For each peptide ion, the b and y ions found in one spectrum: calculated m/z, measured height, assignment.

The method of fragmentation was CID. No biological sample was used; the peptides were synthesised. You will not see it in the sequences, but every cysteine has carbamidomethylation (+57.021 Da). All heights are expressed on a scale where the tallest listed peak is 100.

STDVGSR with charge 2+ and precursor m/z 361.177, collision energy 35
* 533.268 -> 100 (y5)
* 460.204 -> 3 (b5)
* 418.241 -> 19 (y4)
* 403.182 -> 23 (b4)
* 319.172 -> 46 (y3)
* 317.661 -> 5 (y6(2+))
* 304.114 -> 17 (b3)
* 267.138 -> 2 (y5(2+))
* 262.151 -> 3 (y2)
* 189.087 -> 36 (b2)
* 175.119 -> 5 (y1)

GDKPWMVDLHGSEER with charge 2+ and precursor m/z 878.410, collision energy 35
* 1581.700 -> 4 (b14)
* 1455.669 -> 38 (y12)
* 1452.658 -> 7 (b13)
* 1358.616 -> 9 (y11)
* 1323.615 -> 1 (b12)
* 1236.583 -> 2 (b11)
* 1179.562 -> 13 (b10)
* 1172.536 -> 20 (y10)
* 1042.503 -> 10 (b9)
* 1041.496 -> 25 (y9)
* 942.428 -> 32 (y8)
* 929.419 -> 17 (b8)
* 827.401 -> 34 (y7)
* 814.392 -> 12 (b7)
* 792.385 -> 100 (y13(2+))
* 728.338 -> 55 (y12(2+))
* 715.323 -> 9 (b6)
* 714.317 -> 19 (y6)
* 679.812 -> 4 (y11(2+))
* 584.283 -> 3 (b5)
* 577.258 -> 17 (y5)
* 520.236 -> 3 (y4)
* 304.162 -> 5 (y2)

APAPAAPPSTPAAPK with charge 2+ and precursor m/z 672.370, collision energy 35
* 1175.642 -> 3 (y13)
* 1104.605 -> 24 (y12)
* 1100.573 -> 9 (b13)
* 1007.552 -> 14 (y11)
* 936.515 -> 9 (y10)
* 865.478 -> 100 (y9)
* 861.446 -> 3 (b10)
* 768.425 -> 13 (y8)
* 760.399 -> 1 (b9)
* 636.851 -> 2 (y14(2+))
* 588.325 -> 39 (y13(2+))
* 584.340 -> 2 (y6)
* 576.314 -> 4 (b7)
* 552.806 -> 48 (y12(2+))
* 504.280 -> 20 (y11(2+))
* 483.293 -> 4 (y5)
* 479.261 -> 44 (b6)
* 468.761 -> 3 (y10(2+))
* 433.243 -> 10 (y9(2+))
* 408.224 -> 9 (b5)
* 337.187 -> 7 (b4)
* 315.203 -> 3 (y3)
* 244.166 -> 5 (y2)
* 240.134 -> 12 (b3)

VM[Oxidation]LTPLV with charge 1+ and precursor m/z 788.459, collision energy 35
* 689.390 -> 3 (y6)
* 671.380 -> 52 (b6)
* 558.296 -> 2 (b5)
* 542.355 -> 8 (y5)
* 461.243 -> 100 (b4)
* 429.271 -> 9 (y4)
* 360.195 -> 8 (b3)
* 328.223 -> 31 (y3)
* 247.111 -> 6 (b2)

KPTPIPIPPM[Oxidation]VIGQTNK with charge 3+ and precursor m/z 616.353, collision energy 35
* 1100.577 -> 4 (y10)
* 1003.524 -> 7 (y9)
* 850.974 -> 2 (b16(2+))
* 793.952 -> 1 (b15(2+))
* 760.929 -> 2 (y14(2+))
* 759.436 -> 4 (y7)
* 747.476 -> 45 (b7)
* 743.429 -> 1 (b14(2+))
* 660.367 -> 4 (y6)
* 655.860 -> 1 (y12(2+))
* 650.888 -> 9 (b12(2+))
* 607.334 -> 4 (y11(2+))
* 594.346 -> 9 (b11(2+))
* 550.792 -> 100 (y10(2+))
* 547.283 -> 7 (y5)
* 544.812 -> 5 (b10(2+))
* 537.340 -> 4 (b5)
* 502.266 -> 2 (y9(2+))
* 422.768 -> 2 (b8(2+))
* 317.700 -> 2 (b6(2+))